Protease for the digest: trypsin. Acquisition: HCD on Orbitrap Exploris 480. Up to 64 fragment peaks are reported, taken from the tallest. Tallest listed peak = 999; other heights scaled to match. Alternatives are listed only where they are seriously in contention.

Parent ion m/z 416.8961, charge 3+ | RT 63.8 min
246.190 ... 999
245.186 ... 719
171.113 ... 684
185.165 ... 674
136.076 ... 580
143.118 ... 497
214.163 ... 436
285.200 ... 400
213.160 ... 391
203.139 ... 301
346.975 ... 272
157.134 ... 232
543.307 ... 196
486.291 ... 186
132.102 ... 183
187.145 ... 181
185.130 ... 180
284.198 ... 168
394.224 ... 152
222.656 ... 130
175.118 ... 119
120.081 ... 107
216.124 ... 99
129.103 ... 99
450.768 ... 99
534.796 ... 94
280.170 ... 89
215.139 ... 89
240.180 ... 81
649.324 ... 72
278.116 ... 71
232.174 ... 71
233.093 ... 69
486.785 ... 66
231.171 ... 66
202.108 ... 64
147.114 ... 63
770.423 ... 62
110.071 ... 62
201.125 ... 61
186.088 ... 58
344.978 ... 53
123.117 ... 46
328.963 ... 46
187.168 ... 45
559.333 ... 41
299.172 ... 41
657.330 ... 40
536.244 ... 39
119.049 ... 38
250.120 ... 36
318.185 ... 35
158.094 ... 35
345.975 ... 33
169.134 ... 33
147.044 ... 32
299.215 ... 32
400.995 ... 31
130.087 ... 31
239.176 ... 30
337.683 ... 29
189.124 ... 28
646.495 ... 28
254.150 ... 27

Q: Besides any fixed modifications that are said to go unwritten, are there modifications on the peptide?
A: Nope.

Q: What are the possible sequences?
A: YNAILDDLRR
Estimated confidence: 0.99
Close rivals: none

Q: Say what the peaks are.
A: 136.076 immonium Y | 158.094 y1-NH3 | 175.118 y1 | 222.656 y3++ | 250.120 a2 | 278.116 b2 | 280.170 y4++ | 337.683 y5++ | 394.224 y6++ | 450.768 y7++ | 486.291 y8++ | 534.796 y9-NH3++ | 543.307 y9++ | 559.333 y4 | 657.330 y5-NH3 | 770.423 y6-NH3

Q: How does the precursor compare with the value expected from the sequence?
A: A theoretical m/z of 416.8947 puts the error at +3.4 ppm.

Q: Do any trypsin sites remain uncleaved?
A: Yes: after R9 (1 in all).

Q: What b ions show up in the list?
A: b2.

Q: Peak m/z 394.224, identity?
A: m/z 394.224, ion y6++, the last 6 residues (LDDLRR), charge 2+.